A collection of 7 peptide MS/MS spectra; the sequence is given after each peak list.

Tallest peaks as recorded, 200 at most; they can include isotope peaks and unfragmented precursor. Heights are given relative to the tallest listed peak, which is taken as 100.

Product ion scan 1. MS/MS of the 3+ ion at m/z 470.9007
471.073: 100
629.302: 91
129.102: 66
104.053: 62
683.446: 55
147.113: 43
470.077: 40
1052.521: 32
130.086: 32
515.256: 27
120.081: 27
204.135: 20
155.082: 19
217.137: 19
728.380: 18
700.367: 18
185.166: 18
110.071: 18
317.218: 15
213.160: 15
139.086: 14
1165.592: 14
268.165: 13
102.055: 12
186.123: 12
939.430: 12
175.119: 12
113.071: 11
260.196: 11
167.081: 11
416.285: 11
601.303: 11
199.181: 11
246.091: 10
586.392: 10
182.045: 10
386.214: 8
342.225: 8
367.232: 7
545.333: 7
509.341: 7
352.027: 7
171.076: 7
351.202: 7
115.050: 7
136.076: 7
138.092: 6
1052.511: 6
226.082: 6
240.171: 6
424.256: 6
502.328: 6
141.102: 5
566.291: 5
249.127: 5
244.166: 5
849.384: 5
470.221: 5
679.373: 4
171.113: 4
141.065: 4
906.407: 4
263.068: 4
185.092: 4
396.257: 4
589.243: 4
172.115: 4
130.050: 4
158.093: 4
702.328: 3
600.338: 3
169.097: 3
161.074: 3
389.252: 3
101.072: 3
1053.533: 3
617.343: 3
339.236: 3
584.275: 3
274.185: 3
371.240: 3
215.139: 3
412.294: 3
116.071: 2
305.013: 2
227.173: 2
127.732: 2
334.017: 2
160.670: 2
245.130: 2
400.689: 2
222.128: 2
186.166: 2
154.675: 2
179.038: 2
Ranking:
#1 GGMILC[+71.0371]REEFGK: high, 90%
Taxon: Bacillus subtilis
Fragment ions: 147.113 y(1); 204.135 y(2); 351.202 y(3); 939.430 y(7); 1052.521 y(8); 1165.592 y(9); 115.050 b(2); 246.091 b(3); 129.102 y(1)-H2O; 130.086 y(1)-NH3; 186.123 y(2)-H2O; 589.243 C[+71.0371]REE internal; 102.055 Imm-E; 104.053 Imm-M; 120.081 Imm-F; 1053.533 y(8) isotope

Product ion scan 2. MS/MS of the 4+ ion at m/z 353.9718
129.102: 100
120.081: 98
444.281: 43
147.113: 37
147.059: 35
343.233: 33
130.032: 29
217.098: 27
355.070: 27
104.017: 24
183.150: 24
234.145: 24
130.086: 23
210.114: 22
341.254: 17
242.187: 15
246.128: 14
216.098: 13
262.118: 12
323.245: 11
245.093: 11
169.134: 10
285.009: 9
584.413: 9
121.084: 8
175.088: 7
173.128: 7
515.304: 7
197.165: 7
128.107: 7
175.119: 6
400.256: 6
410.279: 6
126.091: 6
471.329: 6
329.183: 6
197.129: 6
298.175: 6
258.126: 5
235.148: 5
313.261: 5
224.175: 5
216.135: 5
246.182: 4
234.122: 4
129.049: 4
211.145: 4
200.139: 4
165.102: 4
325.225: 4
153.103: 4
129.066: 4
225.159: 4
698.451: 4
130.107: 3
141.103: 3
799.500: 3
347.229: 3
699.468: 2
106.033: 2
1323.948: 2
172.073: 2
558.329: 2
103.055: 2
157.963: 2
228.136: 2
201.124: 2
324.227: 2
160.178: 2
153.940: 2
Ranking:
#1 KLVC[+71.0371]VTNLKPVK: high, 90%
Taxon: Bacillus subtilis
Fragment ions: 147.113 y(1); 246.182 y(2); 343.233 y(3); 471.329 y(4); 584.413 y(5); 698.451 y(6); 799.500 y(7); 400.256 y(7)^2; 242.187 b(2); 341.254 b(3); 515.304 b(4); 129.102 y(1)-H2O; 130.086 y(1)-NH3; 325.225 y(3)-H2O; 224.175 b(2)-H2O; 225.159 b(2)-NH3; 323.245 b(3)-H2O; 324.227 b(3)-NH3; 313.261 a(3); 329.183 TNL internal; 130.107 y(1)-H2O isotope

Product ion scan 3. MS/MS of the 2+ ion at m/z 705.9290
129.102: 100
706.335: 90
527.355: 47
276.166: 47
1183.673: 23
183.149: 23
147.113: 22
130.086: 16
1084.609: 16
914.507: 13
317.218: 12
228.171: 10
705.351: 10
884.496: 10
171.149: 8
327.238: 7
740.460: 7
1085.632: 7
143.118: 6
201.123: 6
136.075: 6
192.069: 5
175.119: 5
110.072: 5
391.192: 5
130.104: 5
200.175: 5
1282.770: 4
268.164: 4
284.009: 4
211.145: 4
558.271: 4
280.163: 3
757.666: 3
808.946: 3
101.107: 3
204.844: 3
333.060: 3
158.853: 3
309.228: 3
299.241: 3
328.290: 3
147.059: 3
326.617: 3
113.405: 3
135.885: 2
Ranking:
#1 KVVGLC[+71.0371]NVPIGIK: high, 90%
Taxon: Bacillus subtilis
Fragment ions: 147.113 y(1); 317.218 y(3); 527.355 y(5); 740.460 y(7); 914.507 y(8); 1084.609 y(10); 1183.673 y(11); 1282.770 y(12); 228.171 b(2); 327.238 b(3); 884.496 b(8); 129.102 y(1)-H2O; 130.086 y(1)-NH3; 211.145 b(2)-NH3; 309.228 b(3)-H2O; 101.107 a(1); 200.175 a(2); 299.241 a(3); 268.164 PIG internal; 130.104 y(1)-H2O isotope

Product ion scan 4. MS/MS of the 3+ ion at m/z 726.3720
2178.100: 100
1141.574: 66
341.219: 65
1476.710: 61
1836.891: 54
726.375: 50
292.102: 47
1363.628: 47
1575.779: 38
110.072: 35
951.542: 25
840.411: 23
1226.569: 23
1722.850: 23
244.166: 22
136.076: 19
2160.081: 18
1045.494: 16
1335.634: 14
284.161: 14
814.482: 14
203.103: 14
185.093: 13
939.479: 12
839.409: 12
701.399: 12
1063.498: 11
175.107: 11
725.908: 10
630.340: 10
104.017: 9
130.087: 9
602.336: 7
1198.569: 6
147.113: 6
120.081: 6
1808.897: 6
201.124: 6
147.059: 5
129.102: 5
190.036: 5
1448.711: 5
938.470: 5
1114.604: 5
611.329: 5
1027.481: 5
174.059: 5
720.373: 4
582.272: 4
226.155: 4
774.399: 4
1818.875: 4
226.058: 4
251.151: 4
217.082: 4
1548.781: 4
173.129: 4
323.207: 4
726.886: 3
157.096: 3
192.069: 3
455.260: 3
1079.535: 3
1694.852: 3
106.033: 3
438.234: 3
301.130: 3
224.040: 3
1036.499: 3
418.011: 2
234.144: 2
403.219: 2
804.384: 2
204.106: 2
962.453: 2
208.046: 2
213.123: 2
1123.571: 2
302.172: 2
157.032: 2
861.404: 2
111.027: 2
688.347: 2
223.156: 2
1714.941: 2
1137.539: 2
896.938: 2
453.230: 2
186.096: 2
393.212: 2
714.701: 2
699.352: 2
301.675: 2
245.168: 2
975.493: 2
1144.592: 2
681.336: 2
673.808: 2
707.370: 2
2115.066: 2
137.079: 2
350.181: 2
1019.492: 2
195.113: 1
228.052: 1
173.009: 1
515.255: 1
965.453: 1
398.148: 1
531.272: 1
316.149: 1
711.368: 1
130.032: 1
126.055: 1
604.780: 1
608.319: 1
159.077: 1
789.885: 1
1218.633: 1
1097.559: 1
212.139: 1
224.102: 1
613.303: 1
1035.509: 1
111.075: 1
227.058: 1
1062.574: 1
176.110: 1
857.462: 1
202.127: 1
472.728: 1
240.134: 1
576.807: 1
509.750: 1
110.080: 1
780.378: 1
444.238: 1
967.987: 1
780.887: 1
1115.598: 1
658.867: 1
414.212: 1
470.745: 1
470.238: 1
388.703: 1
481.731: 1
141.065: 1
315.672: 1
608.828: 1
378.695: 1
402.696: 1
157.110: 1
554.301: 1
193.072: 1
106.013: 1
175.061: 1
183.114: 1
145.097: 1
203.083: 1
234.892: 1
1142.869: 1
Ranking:
#1 RIC[+71.0371]SVC[+71.0371]GTTYHLVFNPPK: high, 90%
Taxon: Bacillus subtilis
Fragment ions: 147.113 y(1); 244.166 y(2); 341.219 y(3); 455.260 y(4); 602.336 y(5); 701.399 y(6); 814.482 y(7); 951.542 y(8); 1114.604 y(9); 444.238 b(3); 531.272 b(4); 630.340 b(5); 315.672 b(5)^2; 804.384 b(6); 402.696 b(6)^2; 861.404 b(7); 962.453 b(8); 481.731 b(8)^2; 1063.498 b(9); 1226.569 b(10); 1363.628 b(11); 1476.710 b(12); 1575.779 b(13); 1722.850 b(14); 1836.891 b(15); 129.102 y(1)-H2O; 130.087 y(1)-NH3; 226.155 y(2)-H2O; 323.207 y(3)-H2O; 438.234 y(4)-NH3; 472.728 b(8)-H2O^2; 1045.494 b(9)-H2O; 604.780 b(10)-H2O^2; 673.808 b(11)-NH3^2; 1818.875 b(15)-H2O; 1035.509 a(9); 1198.569 a(10); 1335.634 a(11); 1448.711 a(12); 1694.852 a(14); 1808.897 a(15); 720.373 precursor-H2O^3; 726.375 precursor^3; 141.065 GT-H2O internal; 159.077 GT internal; 175.107 TT-CO internal; 185.093 TT-H2O internal; 195.113 PP internal; 203.103 TT internal; 223.156 HL-CO internal; 251.151 HL internal; 301.130 YH internal; 414.212 YHL internal; 110.072 Imm-H; 120.081 Imm-F; 136.076 Imm-Y; 111.075 Imm-H isotope; 137.079 Imm-Y isotope; 176.110 TT-CO internal isotope; 186.096 TT-H2O internal isotope; 204.106 TT internal isotope; 245.168 y(2) isotope; 1115.598 y(9) isotope

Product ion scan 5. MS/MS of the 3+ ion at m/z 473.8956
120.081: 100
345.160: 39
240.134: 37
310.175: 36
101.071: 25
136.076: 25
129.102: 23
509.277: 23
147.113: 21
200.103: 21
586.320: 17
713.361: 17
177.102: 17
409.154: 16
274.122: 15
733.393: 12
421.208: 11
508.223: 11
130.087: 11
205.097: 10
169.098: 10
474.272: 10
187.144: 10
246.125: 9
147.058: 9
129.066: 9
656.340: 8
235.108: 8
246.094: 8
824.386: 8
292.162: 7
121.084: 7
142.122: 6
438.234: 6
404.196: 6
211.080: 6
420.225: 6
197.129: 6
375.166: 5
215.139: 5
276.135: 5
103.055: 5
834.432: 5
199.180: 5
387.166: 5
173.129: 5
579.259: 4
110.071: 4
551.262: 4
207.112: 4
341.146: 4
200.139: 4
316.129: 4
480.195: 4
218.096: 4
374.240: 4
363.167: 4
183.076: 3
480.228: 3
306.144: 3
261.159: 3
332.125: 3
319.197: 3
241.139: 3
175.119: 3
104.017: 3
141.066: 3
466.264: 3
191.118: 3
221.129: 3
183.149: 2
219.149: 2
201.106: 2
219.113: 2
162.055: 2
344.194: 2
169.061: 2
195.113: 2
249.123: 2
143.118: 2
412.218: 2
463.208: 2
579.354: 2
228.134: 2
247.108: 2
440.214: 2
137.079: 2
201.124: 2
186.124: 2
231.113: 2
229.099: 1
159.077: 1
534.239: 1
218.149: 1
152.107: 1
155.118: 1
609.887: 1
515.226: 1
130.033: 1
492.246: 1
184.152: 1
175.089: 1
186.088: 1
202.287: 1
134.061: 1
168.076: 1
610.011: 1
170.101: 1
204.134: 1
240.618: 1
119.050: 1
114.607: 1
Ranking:
#1 VC[+71.0371]AYAQGFAQYK: high, 90%
Taxon: Bacillus subtilis
Fragment ions: 147.113 y(1); 310.175 y(2); 438.234 y(3); 509.277 y(4); 656.340 y(5); 713.361 y(6); 274.122 b(2); 345.160 b(3); 508.223 b(4); 579.259 b(5); 129.102 y(1)-H2O; 130.087 y(1)-NH3; 420.225 y(3)-H2O; 492.246 y(4)-NH3; 824.386 y(7)-NH3; 246.125 a(2); 480.228 a(4); 551.262 a(5); 177.102 GF-CO internal; 186.088 QG internal; 191.118 FA-CO internal; 200.103 AQ internal; 205.097 GF internal; 207.112 AY-CO internal; 219.113 FA internal; 235.108 AY internal; 276.135 GFA internal; 306.144 AYA internal; 363.167 YAQ internal; 404.196 AQGF internal; 409.154 C[+71.0371]AY internal; 101.071 Imm-Q; 120.081 Imm-F; 136.076 Imm-Y; 121.084 Imm-F isotope; 137.079 Imm-Y isotope; 201.106 AQ internal isotope

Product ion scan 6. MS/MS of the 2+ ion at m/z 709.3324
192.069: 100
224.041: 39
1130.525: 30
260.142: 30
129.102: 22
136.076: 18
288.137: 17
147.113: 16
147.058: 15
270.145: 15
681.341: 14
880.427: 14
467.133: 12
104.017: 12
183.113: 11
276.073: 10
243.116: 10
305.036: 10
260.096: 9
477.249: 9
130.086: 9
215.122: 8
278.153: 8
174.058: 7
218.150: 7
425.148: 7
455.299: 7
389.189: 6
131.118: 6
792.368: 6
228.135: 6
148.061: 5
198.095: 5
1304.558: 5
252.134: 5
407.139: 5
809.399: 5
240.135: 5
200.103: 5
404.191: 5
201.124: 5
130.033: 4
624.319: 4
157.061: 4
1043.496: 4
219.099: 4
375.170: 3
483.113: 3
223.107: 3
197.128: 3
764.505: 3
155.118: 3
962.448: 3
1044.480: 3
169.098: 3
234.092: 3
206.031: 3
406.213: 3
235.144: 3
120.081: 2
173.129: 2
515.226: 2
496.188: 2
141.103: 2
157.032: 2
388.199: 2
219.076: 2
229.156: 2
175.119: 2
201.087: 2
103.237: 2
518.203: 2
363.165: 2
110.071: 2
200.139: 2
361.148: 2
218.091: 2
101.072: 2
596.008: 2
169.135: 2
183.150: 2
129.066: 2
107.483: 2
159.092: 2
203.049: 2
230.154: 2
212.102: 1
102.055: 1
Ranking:
#1 IC[+71.0371]SYAQGFAQMK: high, 90%
Taxon: Bacillus subtilis
Fragment ions: 147.113 y(1); 278.153 y(2); 406.213 y(3); 477.249 y(4); 624.319 y(5); 681.341 y(6); 809.399 y(7); 880.427 y(8); 1043.496 y(9); 1130.525 y(10); 288.137 b(2); 375.170 b(3); 129.102 y(1)-H2O; 130.086 y(1)-NH3; 388.199 y(3)-H2O; 389.189 y(3)-NH3; 792.368 y(7)-NH3; 260.142 a(2); 363.165 YAQ internal; 404.191 AQGF internal; 407.139 C[+71.0371]SY-H2O internal; 425.148 C[+71.0371]SY internal; 496.188 C[+71.0371]SYA internal; 101.072 Imm-Q; 120.081 Imm-F; 136.076 Imm-Y

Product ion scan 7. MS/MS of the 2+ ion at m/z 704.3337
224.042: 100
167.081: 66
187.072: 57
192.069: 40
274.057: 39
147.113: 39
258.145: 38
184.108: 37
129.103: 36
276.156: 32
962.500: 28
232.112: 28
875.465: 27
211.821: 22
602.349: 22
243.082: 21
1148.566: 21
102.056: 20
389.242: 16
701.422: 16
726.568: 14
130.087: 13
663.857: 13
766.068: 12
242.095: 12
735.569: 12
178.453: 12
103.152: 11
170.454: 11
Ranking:
#1 QMGESC[+71.0371]VNVIEK: high, 90%
Taxon: Bacillus subtilis
Fragment ions: 147.113 y(1); 276.156 y(2); 389.242 y(3); 602.349 y(5); 701.422 y(6); 875.465 y(7); 962.500 y(8); 1148.566 y(10); 129.103 y(1)-H2O; 130.087 y(1)-NH3; 258.145 y(2)-H2O; 242.095 b(2)-H2O; 243.082 b(2)-NH3; 232.112 a(2); 102.056 Imm-E

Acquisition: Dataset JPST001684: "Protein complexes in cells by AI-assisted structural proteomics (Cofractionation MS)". Derived from Bacillus subtilis subsp. subtilis str. 168. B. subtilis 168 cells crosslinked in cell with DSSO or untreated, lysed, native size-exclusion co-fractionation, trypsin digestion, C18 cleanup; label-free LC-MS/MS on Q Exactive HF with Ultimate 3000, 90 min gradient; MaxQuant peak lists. Digested with trypsin.